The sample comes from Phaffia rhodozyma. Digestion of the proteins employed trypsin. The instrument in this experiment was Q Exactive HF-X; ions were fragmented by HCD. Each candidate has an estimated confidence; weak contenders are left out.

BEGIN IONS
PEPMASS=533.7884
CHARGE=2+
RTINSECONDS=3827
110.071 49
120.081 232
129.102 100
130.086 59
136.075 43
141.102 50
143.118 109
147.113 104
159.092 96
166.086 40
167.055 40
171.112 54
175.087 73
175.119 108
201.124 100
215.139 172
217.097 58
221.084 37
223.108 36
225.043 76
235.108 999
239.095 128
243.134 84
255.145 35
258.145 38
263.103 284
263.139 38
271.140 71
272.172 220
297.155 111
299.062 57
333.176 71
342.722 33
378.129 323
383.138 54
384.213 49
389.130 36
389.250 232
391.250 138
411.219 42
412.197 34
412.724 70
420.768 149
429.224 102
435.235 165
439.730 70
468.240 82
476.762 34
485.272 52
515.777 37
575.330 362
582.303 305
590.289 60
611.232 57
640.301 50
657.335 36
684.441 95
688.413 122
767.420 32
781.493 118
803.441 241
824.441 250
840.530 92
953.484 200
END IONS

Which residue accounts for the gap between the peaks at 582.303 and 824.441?
The difference is 242.138, which corresponds to lysine (K) with a diglycine remnant of ubiquitin, residue mass 242.138.

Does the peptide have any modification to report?
Yes. Present: a diglycine remnant of ubiquitin on K3.

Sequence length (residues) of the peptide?
The peptide has 7 residues.

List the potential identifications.
IEK(gg)FYPR
Probability correct: 0.99

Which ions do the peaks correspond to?
  175.119 y1 +R
  272.172 y2 +P
  435.235 y3 +Y
  582.303 y4 +F
  824.441 y5 +K(gg)
  412.724 y5++
  953.484 y6 +E
  243.134 b2 +IE
  485.272 b3 +K(gg)
  255.145 y2-NH3
  468.240 b3-NH3
  215.139 a2
  120.081 Imm-F
  136.075 Imm-Y

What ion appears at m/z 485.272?
That peak, m/z 485.272, is b3: the first 3 residues (IEK), charge 1+.

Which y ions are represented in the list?
y1, y2, y3, y4, y5 and y6.

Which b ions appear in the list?
b2 and b3.